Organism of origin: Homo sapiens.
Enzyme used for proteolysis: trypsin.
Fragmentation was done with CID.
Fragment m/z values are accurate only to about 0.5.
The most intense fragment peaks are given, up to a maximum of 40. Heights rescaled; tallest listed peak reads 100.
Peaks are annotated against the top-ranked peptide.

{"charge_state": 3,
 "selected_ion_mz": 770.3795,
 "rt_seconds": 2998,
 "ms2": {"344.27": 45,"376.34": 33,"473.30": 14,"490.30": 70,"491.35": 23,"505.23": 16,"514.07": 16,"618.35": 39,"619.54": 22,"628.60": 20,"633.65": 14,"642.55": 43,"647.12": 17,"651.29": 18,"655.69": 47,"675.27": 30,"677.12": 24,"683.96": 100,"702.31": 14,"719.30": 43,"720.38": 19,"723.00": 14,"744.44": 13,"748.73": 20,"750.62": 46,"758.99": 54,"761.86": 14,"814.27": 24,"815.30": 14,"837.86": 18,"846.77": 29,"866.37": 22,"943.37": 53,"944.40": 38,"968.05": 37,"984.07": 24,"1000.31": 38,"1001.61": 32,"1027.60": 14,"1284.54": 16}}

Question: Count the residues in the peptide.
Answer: The peptide is 16 residues long.

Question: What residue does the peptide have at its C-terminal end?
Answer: K, lysine.

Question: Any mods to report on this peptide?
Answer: Yes. Modification entry: a TMT 6/10/11-plex tag on the N-terminus, carbamidomethylation on C11 and a TMT 6/10/11-plex tag on K16.

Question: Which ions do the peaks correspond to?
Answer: b1 (344.27); y1 (376.34); y2-NH3 (473.30); y2 (490.30); y2 M+1 (491.35); y3 (618.35); b10^2 (642.55); y8^2 (655.69); y9^2 (683.96); y4-NH3 (702.31); y4 (719.30); y4 M+1 (720.38); y10^2 (748.73); b6 (814.27); b6 M+1 (815.30); b13^2 (846.77); y5 (866.37); b7 (943.37); b7 M+1 (944.40); b8 (1000.31)

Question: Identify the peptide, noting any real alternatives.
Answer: (tmt)-NPGGQMEGPWC(cam)FTQNK(tmt) (0.99)